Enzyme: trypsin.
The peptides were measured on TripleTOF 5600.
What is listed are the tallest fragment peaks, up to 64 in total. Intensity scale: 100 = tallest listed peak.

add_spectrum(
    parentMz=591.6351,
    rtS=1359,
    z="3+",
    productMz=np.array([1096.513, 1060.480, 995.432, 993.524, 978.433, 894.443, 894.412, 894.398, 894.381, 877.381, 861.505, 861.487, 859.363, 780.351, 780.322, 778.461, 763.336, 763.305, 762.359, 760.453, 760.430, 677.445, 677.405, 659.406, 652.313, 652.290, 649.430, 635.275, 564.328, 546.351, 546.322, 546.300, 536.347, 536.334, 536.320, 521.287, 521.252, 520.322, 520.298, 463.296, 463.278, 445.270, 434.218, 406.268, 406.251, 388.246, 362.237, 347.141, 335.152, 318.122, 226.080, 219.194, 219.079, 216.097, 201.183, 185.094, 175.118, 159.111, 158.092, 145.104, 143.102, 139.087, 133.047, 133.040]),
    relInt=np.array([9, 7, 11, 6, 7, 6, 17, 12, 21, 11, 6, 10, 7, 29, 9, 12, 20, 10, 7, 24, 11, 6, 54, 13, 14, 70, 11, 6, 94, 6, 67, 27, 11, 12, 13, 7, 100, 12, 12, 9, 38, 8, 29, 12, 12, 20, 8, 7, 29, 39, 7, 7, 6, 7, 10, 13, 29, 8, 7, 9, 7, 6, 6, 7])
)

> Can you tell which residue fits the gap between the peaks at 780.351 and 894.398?
Gap: 114.047 | Match: asparagine (N) | Residue mass: 114.043

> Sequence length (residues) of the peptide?
13 residues.

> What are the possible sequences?
#1 (itraq8)-TGTLTTNQMSVC(cam)R | 0.99

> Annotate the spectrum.
175.118,y1
335.152,y2
434.218,y3
521.252,y4
652.290,y5
780.351,y6
894.398,y7
995.432,y8
406.268,b1
463.278,b2
564.328,b3
677.405,b4
778.461,b5
158.092,y1-NH3
318.122,y2-NH3
635.275,y5-NH3
763.336,y6-NH3
877.381,y7-NH3
445.270,b2-H2O
546.322,b3-H2O
659.406,b4-H2O
760.453,b5-H2O
861.505,b6-H2O
536.334,a3
216.097,int TN
219.079,int MS
347.141,int QMS

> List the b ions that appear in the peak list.
b1, b2, b3, b4 and b5.

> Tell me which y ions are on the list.
y1, y2, y3, y4, y5, y6, y7 and y8.